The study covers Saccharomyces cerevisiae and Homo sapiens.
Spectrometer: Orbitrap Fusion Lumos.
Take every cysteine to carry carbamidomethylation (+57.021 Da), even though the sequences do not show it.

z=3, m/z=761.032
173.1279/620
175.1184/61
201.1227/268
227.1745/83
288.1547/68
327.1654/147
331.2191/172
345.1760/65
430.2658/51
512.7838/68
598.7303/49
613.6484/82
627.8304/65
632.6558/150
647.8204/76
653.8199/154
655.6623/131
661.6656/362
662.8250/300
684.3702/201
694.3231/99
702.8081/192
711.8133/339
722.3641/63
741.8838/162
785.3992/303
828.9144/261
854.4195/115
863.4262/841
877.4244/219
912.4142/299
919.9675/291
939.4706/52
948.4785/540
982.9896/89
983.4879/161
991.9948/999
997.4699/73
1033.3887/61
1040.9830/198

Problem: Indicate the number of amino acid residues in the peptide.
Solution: The peptide has 21 residues.

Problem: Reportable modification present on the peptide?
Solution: Yes, it is modified: phosphorylation on S6.

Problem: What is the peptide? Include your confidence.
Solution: SLSGIS(ph)SSDLTESGALLHDRR - 90%; SLSGISS(ph)SDLTESGALLHDRR - 10%
These differ only in where the modification sits.

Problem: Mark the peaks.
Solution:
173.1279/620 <a2+>
175.1184/61 <y1+>
201.1227/268 <b2+>
227.1745/83 <internal-LL>
288.1547/68 <b3+>
327.1654/147 <b4-H2O+>
331.2191/172 <y2+>
345.1760/65 <b4+>
430.2658/51 <unassigned>
512.7838/68 <y9++>
598.7303/49 <unassigned>
613.6484/82 <unassigned>
627.8304/65 <y11++>
632.6558/150 <unassigned>
647.8204/76 <unassigned>
653.8199/154 <unassigned>
655.6623/131 <unassigned>
661.6656/362 <unassigned>
662.8250/300 <unassigned>
684.3702/201 <y12++>
694.3231/99 <y19+++>
702.8081/192 <unassigned>
711.8133/339 <unassigned>
722.3641/63 <unassigned>
741.8838/162 <y13++>
785.3992/303 <y14++>
828.9144/261 <y15++>
854.4195/115 <unassigned>
863.4262/841 <y16-H3PO4++>
877.4244/219 <unassigned>
912.4142/299 <y16++>
919.9675/291 <y17-H3PO4++>
939.4706/52 <unassigned>
948.4785/540 <y18-H3PO4++>
982.9896/89 <unassigned>
983.4879/161 <unassigned>
991.9948/999 <y19-H3PO4++>
997.4699/73 <y18++>
1033.3887/61 <unassigned>
1040.9830/198 <y19++>